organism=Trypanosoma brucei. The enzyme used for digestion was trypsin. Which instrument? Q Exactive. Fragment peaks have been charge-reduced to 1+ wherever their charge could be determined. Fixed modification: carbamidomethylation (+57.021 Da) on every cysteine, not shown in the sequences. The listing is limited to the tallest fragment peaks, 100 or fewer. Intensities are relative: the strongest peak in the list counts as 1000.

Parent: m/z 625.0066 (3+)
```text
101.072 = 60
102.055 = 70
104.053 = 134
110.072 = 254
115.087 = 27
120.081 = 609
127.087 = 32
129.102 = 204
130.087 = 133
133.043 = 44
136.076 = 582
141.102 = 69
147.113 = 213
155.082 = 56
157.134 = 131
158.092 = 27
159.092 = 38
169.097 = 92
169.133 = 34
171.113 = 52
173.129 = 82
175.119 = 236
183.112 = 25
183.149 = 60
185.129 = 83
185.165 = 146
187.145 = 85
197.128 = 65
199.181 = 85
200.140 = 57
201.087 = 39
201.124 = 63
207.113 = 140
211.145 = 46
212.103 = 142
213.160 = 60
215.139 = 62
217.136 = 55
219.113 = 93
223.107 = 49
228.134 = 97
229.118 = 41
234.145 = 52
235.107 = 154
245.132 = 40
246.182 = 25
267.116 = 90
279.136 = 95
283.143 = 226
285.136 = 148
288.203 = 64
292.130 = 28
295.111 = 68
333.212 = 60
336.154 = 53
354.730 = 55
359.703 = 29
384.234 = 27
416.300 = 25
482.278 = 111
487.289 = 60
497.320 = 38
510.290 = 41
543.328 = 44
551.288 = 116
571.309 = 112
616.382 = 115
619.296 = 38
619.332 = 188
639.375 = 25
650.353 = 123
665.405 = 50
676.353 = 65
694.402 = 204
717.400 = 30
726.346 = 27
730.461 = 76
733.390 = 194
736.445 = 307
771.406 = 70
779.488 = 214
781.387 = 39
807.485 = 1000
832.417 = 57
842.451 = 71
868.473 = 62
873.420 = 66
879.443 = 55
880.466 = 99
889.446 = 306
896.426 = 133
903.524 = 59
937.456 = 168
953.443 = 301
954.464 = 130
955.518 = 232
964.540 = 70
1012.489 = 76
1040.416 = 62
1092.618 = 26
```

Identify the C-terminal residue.
K, that is, lysine.

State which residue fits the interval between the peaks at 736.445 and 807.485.
The step is 71.040; alanine (A) has residue mass 71.037 and matches it.

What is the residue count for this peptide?
A total of 18 residues.

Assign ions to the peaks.
147.113 → y_1
246.182 → y_2
333.212 → y_3
551.288 → y_5
650.353 → y_6
781.387 → y_7
896.426 → y_8
953.443 → y_9
880.466 → y_17²⁺
228.134 → b_2
384.234 → b_3
497.320 → b_4
665.405 → b_6
736.445 → b_7
807.485 → b_8
1092.618 → b_11
129.102 → y_1-H2O
130.087 → y_1-NH3
487.289 → y_5-CH4SO
717.400 → y_7-CH4SO
889.446 → y_9-CH4SO
200.140 → a_2
779.488 → a_8
619.332 → p-NH3³⁺
104.053 → imm M

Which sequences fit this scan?
LNRLPAAALGDMVM(ox)ASVK (99%)

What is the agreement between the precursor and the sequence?
Theoretical m/z 625.0060; mass error +1.0 ppm.

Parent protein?
60S ribosomal protein L23, putative (Tb09.211.2630, Q38DP2), residues 48 to 65.

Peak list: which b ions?
b2, b3, b4, b6, b7, b8 and b11.

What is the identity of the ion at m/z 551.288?
m/z 551.288 is assigned as y_5, that is, the last 5 residues (MASVK), charge 1+.